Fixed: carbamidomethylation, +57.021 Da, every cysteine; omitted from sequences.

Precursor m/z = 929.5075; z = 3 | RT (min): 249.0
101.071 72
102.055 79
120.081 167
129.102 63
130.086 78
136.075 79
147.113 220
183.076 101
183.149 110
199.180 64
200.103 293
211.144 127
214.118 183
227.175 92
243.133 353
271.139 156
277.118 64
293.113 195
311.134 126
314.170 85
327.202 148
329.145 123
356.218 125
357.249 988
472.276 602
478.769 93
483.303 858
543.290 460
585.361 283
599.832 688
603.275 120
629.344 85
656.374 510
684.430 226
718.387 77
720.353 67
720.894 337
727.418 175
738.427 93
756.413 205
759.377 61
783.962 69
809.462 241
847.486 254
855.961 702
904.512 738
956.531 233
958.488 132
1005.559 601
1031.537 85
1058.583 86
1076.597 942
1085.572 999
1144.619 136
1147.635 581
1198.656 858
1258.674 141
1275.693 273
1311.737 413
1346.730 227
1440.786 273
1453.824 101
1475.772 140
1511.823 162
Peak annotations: 147.113 y1 +K, 357.249 y3 +PI, 472.276 y4 +D, 585.361 y5 +I, 684.430 y6 +V, 847.486 y7 +Y, 904.512 y8 +G, 1005.559 y9 +T, 1076.597 y10 +A, 1147.635 y11 +A, 1275.693 y12 +Q, 1346.730 y13 +A, 1475.772 y14 +E, 214.118 b2 +[+43.0058]-GI, 327.202 b3 +I, 483.303 b4 +R, 738.427 b7 +PGT, 809.462 b8 +A, 956.531 b9 +F, 478.769 b9 2+, 1085.572 b10 +E, 543.290 b10 2+, 1198.656 b11 +L, 599.832 b11 2+, 1311.737 b12 +L, 656.374 b12 2+, 1440.786 b13 +E, 720.894 b13 2+, 1511.823 b14 +A, 756.413 b14 2+, 855.961 b16 2+ +QA, 129.102 y1-H2O, 130.086 y1-NH3, 1058.583 y10-H2O, 1258.674 y12-NH3, 629.344 y12-H2O 2+, 183.149 internal-PI-CO, 199.180 internal-II-CO, 200.103 internal-AQ, 211.144 internal-PI, 227.175 internal-II, 243.133 internal-EL, 271.139 internal-AQA, 277.118 internal-FE, 311.134 internal-EAQ-H2O, 314.170 internal-LEA, 329.145 internal-EAQ, 356.218 internal-ELL, 603.275 internal-PGTAFE, 101.071 Q immonium, 102.055 E immonium, 120.081 F immonium, 136.075 Y immonium
Interpretation: [+43.0058]-GIIRPGTAFELLEAQAATGYVIDPIK (99%)
Modified residues: carbamylation on the N-terminus
Monoisotopic mass: 2785.5014 Da
Mass error: -0.3 ppm
Measured neutral mass: 2785.501 Da

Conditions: Biological source: Homo sapiens. Sample conditions: material: cell line; strain: 59M. Enzyme used for proteolysis: trypsin. Peptides were fragmented with HCD.